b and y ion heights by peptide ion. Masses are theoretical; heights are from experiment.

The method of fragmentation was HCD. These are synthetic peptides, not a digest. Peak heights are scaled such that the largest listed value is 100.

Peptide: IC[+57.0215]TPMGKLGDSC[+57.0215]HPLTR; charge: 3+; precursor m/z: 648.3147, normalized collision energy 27
- 175.119 [3] "y1"
- 243.655 [1] "y4++"
- 274.122 [23] "b2"
- 312.185 [3] "y5++"
- 375.170 [9] "b3"
- 435.716 [7] "y7++"
- 486.303 [20] "y4"
- 521.740 [2] "y9++"
- 578.282 [4] "y10++"
- 623.362 [5] "y5"
- 642.330 [11] "y11++"
- 670.841 [13] "y12++"
- 729.320 [2] "b13++"
- 736.361 [8] "y13++"
- 783.393 [1] "y6"
- 784.887 [100] "y14++"
- 835.411 [70] "y15++"
- 870.425 [7] "y7"
- 915.426 [21] "y16++"
- 985.452 [2] "y8"
- 1042.474 [10] "y9"
- 1073.512 [3] "b10"
- 1155.557 [8] "y10"
- 1320.574 [1] "b12"
- 1340.674 [2] "y12"
- 1471.714 [1] "y13"

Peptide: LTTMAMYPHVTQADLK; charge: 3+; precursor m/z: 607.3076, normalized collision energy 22
- 147.113 [2] "y1"
- 215.139 [26] "b2"
- 260.197 [9] "y2"
- 316.187 [1] "b3"
- 504.777 [8] "y9++"
- 586.309 [9] "y10++"
- 651.829 [12] "y11++"
- 675.367 [2] "y6"
- 687.348 [34] "y12++"
- 752.868 [28] "y13++"
- 803.392 [100] "y14++"
- 853.916 [24] "y15++"
- 1008.547 [12] "y9"

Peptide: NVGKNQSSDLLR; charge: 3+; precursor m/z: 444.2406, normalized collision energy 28
- 175.119 [7] "y1"
- 201.147 [1] "y3++"
- 214.119 [12] "b2"
- 257.143 [1] "b5++"
- 258.661 [1] "y4++"
- 271.140 [1] "b3"
- 288.203 [7] "y2"
- 302.177 [1] "y5++"
- 321.172 [1] "b6++"
- 345.693 [1] "y6++"
- 399.235 [1] "b4"
- 401.287 [17] "y3"
- 409.722 [1] "y7++"
- 466.743 [2] "y8++"
- 513.278 [1] "b5"
- 516.314 [19] "y4"
- 530.791 [6] "y9++"
- 559.302 [100] "y10++"
- 603.346 [30] "y5"
- 608.836 [10] "y11++"
- 641.337 [1] "b6"
- 690.378 [21] "y6"
- 728.369 [1] "b7"
- 818.437 [10] "y7"
- 932.480 [21] "y8"